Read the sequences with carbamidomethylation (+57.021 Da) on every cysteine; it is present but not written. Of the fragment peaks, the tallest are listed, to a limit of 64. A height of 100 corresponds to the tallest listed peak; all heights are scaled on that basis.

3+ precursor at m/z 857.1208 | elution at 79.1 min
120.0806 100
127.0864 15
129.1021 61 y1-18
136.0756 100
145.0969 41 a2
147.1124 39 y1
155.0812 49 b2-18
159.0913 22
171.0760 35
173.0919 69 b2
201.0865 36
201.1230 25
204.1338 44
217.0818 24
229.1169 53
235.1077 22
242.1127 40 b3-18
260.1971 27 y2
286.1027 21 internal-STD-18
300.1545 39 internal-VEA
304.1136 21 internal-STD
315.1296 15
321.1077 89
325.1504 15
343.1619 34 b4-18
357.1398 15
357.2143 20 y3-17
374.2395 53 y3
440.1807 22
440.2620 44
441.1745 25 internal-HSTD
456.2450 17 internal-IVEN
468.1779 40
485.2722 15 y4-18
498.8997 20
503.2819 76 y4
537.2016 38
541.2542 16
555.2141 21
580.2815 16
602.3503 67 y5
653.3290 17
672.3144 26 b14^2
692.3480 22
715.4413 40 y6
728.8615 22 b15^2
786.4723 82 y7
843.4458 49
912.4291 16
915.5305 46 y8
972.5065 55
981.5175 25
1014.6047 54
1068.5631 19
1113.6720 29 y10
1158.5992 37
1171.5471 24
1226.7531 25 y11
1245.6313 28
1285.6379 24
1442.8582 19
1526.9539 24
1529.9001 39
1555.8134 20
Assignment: ATSTDAASVVHSTDLVVEAIVENLK (prob. 0.90)
Modified residues: none | Chemical formula: C110H185N29O41 | Protein's organism: Homo sapiens | Order not shown by the fragments: A1-T2, S3-D14

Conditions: Sampled organism(s): Homo sapiens. Experimental condition: clinical group: histologically normal; time: fetal; material: gut; extract: basic reversed-phase peptide fractionation; method: basic reversed-phase fractionation, LTQ Orbitrap Elite; fraction: 14. Fragmentation by HCD.